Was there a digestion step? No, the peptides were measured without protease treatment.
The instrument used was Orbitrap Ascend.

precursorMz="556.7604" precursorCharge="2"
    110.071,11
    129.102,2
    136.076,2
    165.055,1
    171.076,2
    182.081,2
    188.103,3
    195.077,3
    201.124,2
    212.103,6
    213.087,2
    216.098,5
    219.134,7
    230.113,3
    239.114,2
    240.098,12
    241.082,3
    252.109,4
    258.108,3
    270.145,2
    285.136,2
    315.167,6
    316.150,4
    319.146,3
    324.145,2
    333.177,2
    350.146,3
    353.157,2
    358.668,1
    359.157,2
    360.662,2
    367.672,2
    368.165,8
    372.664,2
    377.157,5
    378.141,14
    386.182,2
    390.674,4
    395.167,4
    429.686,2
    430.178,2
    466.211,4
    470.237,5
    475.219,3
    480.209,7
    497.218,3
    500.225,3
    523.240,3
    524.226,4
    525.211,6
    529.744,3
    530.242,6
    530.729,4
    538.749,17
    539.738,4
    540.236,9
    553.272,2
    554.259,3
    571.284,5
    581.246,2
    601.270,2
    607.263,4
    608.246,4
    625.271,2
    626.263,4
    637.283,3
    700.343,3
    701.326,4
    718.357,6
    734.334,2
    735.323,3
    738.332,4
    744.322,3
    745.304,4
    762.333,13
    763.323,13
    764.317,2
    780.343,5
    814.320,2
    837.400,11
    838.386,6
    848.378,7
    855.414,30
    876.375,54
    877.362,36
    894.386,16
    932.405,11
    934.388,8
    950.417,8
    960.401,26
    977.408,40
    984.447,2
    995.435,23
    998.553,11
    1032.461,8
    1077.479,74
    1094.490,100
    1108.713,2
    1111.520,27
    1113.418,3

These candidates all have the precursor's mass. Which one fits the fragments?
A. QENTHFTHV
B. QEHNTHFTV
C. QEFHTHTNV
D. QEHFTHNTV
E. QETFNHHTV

Answer: D (QEHFTHNTV). The number of matched b and y ions is 5 for A, 8 for B, 9 for C, 13 for D and 7 for E.

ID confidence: 0.99
Peak labels: {"110.071": "imm H", "188.103": "internal NT-CO", "201.124": "y2-H2O", "216.098": "internal NT", "219.134": "y2", "230.113": "a2", "239.114": "internal TH", "240.098": "b2-H2O", "241.082": "b2-NH3", "252.109": "internal HN", "258.108": "b2", "285.136": "internal HF", "315.167": "y3-H2O", "316.150": "y3-NH3", "333.177": "y3", "353.157": "internal THN", "377.157": "b3-H2O", "378.141": "b3-NH3", "386.182": "internal HFT", "390.674": "b6++", "395.167": "b3", "470.237": "y4", "500.225": "internal FTHN", "523.240": "internal HFTH", "524.226": "b4-H2O", "525.211": "b4-NH3", "553.272": "y5-H2O", "554.259": "y5-NH3", "571.284": "y5", "625.271": "b5-H2O", "626.263": "b5-NH3", "700.343": "y6-H2O", "701.326": "y6-NH3", "718.357": "y6", "762.333": "b6-H2O", "763.323": "b6-NH3", "780.343": "b6", "837.400": "y7-H2O", "838.386": "y7-NH3", "855.414": "y7", "876.375": "b7-H2O", "877.362": "b7-NH3", "894.386": "b7", "984.447": "y8", "995.435": "b8"}